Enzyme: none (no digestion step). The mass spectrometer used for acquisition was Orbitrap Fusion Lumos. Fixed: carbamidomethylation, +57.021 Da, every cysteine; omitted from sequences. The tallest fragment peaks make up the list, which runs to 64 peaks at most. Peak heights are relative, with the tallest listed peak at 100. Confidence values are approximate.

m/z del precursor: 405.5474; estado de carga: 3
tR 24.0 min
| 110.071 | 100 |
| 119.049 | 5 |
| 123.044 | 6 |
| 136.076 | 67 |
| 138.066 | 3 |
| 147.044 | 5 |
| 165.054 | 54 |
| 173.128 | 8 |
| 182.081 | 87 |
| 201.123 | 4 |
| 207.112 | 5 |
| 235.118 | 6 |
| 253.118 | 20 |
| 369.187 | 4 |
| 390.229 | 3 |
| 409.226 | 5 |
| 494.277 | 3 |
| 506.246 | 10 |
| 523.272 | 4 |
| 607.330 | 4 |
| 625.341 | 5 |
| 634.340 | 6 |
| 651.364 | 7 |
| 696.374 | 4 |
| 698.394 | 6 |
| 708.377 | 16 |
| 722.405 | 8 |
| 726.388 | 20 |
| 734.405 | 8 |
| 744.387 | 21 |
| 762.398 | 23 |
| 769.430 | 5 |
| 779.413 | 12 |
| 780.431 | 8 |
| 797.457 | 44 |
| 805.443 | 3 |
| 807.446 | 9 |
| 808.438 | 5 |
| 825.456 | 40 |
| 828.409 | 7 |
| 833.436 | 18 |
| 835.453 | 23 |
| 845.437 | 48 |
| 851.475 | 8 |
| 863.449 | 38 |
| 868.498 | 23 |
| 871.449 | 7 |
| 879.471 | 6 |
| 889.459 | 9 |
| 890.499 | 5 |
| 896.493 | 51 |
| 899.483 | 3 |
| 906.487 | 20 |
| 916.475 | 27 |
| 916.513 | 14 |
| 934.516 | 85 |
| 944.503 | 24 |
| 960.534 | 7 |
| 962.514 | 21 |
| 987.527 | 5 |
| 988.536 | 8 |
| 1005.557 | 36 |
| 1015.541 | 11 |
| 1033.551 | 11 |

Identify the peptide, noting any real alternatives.
HPRDKQTVAY
ID confidence: 99%

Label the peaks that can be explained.
110.071 immonium H, 136.076 immonium Y, 173.128 internal TV-CO, 182.081 y1+, 201.123 internal TV, 235.118 b2+, 253.118 y2+, 369.187 internal PRD, 506.246 b4+, 625.341 internal PRDKQ, 634.340 b5+, 726.388 internal PRDKQT, 734.405 a6+, 744.387 b6-H2O+, 762.398 b6+, 835.453 a7+, 845.437 b7-H2O+, 863.449 b7+, 934.516 a8+, 944.503 b8-H2O+, 962.514 b8+, 1005.557 a9+, 1015.541 b9-H2O+, 1033.551 b9+